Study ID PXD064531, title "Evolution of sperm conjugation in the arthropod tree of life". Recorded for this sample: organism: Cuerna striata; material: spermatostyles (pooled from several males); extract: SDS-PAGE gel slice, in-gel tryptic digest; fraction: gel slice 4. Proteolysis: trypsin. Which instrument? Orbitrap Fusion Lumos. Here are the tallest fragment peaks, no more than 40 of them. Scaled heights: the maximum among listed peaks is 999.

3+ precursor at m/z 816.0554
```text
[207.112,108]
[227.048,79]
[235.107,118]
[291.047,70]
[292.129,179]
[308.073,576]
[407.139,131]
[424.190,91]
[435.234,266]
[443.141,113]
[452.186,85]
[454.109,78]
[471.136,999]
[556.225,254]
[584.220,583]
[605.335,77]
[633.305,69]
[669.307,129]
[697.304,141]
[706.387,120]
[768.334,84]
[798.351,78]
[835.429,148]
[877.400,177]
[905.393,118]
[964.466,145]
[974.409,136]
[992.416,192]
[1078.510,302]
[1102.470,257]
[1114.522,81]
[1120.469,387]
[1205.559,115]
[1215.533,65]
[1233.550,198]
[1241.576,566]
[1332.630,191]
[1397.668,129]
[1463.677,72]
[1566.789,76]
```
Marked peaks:
  1114.522 y10
  768.334 b6
  905.393 b7 +H
  992.416 b8 +S
  1120.469 b9 +Q
  1233.550 b10 +I
  1332.630 b11 +V
  1463.677 b12 +M
  974.409 b8-H2O
  1102.470 b9-H2O
  1215.533 b10-H2O
  1205.559 a10
Peptide matches:
- (+57.02)-TEHTQNHSQIVMAEAMTYAVK (confidence 20%)
- TEH(+57.02)TQNHSQIVMAEAMTYAVK (confidence 15%)
The doubt is over which residue is modified.
Measured neutral mass: 2445.144 Da